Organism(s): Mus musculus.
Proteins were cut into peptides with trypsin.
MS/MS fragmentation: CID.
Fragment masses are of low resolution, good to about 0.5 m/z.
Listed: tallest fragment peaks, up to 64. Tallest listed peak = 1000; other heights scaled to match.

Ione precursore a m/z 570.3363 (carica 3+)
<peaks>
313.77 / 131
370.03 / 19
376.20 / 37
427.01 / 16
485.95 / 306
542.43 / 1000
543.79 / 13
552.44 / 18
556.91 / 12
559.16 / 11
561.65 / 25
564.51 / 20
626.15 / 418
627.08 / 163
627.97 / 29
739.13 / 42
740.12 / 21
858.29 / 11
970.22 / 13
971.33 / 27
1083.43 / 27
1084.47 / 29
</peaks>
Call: (+229.16)-IQLSWLLPPQER
P(correct): 90%
Elemental formula: C77[13C]4H130N19[15N]O20; Monoisotopic mass: 1707.9875 Da; Explained intensity: 89%; Bond coverage: 2 of 11; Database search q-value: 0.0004; Species: Mus musculus; Neutral mass: 1707.987 Da; Order not fixed by the main ion series: I1-L6, P8-R12
Peak identities:
y5++: 313.77
b6++: 485.95
b7++: 542.43
parent-H2O+++: 564.51
y5+: 626.15
y5+ isotope: 627.08
y6+: 739.13
y6+ isotope: 740.12
b7+: 1083.43